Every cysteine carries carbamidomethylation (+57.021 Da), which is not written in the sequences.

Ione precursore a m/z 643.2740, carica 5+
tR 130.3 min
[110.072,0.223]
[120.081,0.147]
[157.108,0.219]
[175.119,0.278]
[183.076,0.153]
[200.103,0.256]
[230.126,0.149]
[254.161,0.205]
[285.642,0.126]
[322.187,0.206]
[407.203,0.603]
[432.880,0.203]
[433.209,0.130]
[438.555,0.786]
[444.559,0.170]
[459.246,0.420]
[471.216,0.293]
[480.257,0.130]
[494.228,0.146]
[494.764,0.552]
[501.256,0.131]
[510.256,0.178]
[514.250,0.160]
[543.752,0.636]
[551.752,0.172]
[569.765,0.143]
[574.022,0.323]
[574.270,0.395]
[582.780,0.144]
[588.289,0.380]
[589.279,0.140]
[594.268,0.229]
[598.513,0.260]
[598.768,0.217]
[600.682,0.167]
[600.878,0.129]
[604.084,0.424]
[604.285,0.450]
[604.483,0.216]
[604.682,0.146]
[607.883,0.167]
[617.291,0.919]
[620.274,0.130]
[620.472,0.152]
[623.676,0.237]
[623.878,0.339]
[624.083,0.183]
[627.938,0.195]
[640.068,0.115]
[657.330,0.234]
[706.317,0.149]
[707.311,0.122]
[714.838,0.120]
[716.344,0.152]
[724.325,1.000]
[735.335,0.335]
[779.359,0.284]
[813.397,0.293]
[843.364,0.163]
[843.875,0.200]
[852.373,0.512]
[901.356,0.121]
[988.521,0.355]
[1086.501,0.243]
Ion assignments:
y(1) +R	175.12
y(2) +F	322.19
y(3) +H	459.25
y(3)^2+	230.13
y(4) +E	588.29
y(5) +Q	716.34
y(6) +P	813.40
y(6)^2+	407.20
y(10)^2+	706.32
y(10)^3+	471.22
y(14)^3+	627.94
b(2) +RP	254.16
b(4) +PE	480.26
b(6) +ED	724.33
b(8)^2+ +FR	514.25
b(9)^2+ +H	582.78
b(14)^2+	901.36
y(1)-H2O	157.11
y(4)-H2O^2+	285.64
y(10)-H3PO4^2+	657.33
y(11)-H3PO4^2+	714.84
y(12)-H3PO4^2+	779.36
b(9)-NH3^2+	574.27
b(10)-H3PO4^2+	617.29
b(14)-H3PO4^2+	852.37
prec-H3PO4^5+	623.68
imm. H	110.07
imm. F	120.08
prec-H3PO4^5+ iso1	623.88
prec-H3PO4^5+ iso2	624.08
Matches:
1. RPPEEDFRHS(+79.97)PEEDFRQS(+79.97)PQEHFR, probability 99%
Elemental formula: C132H192N42O49P2; Mass error: +1.2 ppm; Backbone bonds with an ion: 13 of 23; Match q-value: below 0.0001; Organism: Homo sapiens; Precursor neutral mass: 3211.334 Da; Order not fixed by the main ion series: R1-P2, P3-E4, E5-D6, F7-R8, P11-D14, F15-S18

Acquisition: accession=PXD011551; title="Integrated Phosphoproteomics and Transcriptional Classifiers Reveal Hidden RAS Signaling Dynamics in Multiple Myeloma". The sample was taken from Homo sapiens. Experimental condition: health: multiple myeloma; strain: AMO-1; extract: phosphopeptide enrichment (Fe3+-IMAC). Proteolysis: trypsin. Which instrument and fragmentation? Q Exactive Plus and HCD.